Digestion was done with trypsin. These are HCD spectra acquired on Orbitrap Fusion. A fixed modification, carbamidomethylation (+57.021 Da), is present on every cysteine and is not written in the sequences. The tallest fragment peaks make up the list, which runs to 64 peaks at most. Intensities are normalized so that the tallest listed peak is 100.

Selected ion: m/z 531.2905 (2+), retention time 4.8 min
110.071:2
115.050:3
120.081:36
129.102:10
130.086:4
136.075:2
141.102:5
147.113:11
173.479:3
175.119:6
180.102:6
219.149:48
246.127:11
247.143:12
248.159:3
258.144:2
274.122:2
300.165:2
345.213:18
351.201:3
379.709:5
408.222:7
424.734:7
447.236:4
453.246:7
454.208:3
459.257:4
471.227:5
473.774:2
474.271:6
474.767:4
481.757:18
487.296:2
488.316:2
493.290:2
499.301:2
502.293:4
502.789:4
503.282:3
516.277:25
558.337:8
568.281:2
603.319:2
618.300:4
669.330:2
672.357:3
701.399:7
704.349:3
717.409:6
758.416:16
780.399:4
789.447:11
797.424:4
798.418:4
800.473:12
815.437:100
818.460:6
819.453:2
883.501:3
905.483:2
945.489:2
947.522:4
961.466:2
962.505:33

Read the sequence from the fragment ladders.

Precursor: m/z 531.2905; charge: 2+; neutral mass: 1060.566 Da.

The y series goes from the C-terminus, and its starting value is water plus a proton (19.018):
y1 147.113: +128.095 = K
y2 248.159: +101.046 = T
y3 345.213: +97.054 = P
y4 459.257: +114.044 = N
y5 516.277: +57.020 = G
y? 758.416: +242.139 = maybe E + L/I, or K + N; order not shown
y? 815.437: +57.021 = G
y? 962.505: +147.068 = F
What is left from the last y ion to MH+: 99.07 = V

b ladder as read from the N-terminus, with a proton (1.007) as the base:
b2 247.143: +246.136 = maybe F + V; order not shown
b? 603.319: +356.176 = a stretch that the mass alone does not identify

These steps get as far as VFG<242.139>GNPTK, leaving the gaps open.

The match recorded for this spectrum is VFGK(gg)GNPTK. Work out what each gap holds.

K(gg) weighs 242.138, for the gap of 242.139.
The whole peptide comes to 1060.567 Da, against 1060.566 measured.

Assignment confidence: 0.99
Peak labels: imm(F) (120.081); y1-H2O (129.102); y1-NH3 (130.086); y1 (147.113); a2 (219.149); b2 (247.143); y2 (248.159); internal GK(gg) (300.165); y3 (345.213); y6++ (379.709); y7++ (408.222); internal FGK(gg) (447.236); y4 (459.257); internal GK(gg)GN (471.227); y8++ (481.757); y5 (516.277); b5 (603.319); y6 (758.416); y7-H2O (797.424); y7-NH3 (798.418); y7 (815.437); y8 (962.505)